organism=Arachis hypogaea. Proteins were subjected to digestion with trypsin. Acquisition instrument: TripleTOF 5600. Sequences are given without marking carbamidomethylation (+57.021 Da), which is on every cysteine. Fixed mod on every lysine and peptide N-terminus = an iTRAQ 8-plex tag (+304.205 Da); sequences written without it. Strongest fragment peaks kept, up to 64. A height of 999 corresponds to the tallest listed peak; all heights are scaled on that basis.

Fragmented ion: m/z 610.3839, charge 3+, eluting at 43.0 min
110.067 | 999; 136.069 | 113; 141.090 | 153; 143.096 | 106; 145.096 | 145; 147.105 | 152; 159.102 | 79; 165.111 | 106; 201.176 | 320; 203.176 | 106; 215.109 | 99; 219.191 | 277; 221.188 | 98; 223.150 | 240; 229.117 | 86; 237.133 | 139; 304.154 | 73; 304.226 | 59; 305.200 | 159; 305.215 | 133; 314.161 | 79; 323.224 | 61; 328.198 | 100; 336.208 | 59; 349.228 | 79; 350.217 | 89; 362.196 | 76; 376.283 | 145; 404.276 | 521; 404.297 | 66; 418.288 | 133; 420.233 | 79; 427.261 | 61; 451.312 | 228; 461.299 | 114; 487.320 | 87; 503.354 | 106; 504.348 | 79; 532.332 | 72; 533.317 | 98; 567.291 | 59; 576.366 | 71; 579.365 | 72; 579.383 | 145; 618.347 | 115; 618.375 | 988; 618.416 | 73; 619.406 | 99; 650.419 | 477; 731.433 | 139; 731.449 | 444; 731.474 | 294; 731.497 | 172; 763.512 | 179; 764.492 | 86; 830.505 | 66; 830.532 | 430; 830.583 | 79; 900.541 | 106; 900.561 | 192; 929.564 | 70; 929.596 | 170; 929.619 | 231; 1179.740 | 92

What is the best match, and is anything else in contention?
  VVDLVVHIAKQ (99%)

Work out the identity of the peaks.
m/z 305.215: intact tag
m/z 350.217: int(VHI)
m/z 376.283: a1
m/z 404.276: b1
m/z 503.354: b2
m/z 579.383: y2
m/z 618.375: b3
m/z 650.419: y3
m/z 731.449: b4
m/z 763.512: y4
m/z 830.532: b5
m/z 900.561: y5
m/z 929.596: b6
m/z 1179.740: b8

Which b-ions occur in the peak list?
b1, b2, b3, b4, b5, b6 and b8.

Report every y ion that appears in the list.
y2, y3, y4 and y5.